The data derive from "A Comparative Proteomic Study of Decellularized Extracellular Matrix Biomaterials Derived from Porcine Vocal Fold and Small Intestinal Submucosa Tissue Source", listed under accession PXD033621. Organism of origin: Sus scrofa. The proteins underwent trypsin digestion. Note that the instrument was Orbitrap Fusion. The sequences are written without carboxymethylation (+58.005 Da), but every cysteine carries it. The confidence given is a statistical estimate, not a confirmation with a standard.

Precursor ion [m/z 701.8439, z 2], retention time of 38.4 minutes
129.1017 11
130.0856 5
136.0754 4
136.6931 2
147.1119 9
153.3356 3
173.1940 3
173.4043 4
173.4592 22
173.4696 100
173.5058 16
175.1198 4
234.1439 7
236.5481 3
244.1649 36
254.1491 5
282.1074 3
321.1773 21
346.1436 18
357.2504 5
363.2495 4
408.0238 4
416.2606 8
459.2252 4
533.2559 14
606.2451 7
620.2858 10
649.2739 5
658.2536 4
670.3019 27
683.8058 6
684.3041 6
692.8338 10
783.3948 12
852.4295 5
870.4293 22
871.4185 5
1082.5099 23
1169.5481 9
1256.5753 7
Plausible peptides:
#1 (fo)-NLREEISPDSSK	30%
#2 something unlisted	70%
Labelled peaks:
y(1) 147.1119
y(2) 234.1439
y(3) 321.1773
y(5) 533.2559
y(6) 620.2858
b(6) 783.3948
b(7) 870.4293
b(9) 1082.5099
b(10) 1169.5481
b(11) 1256.5753
y(1)-H2O 129.1017
y(1)-NH3 130.0856
b(7)-H2O 852.4295
prec-H2O 2+ 692.8338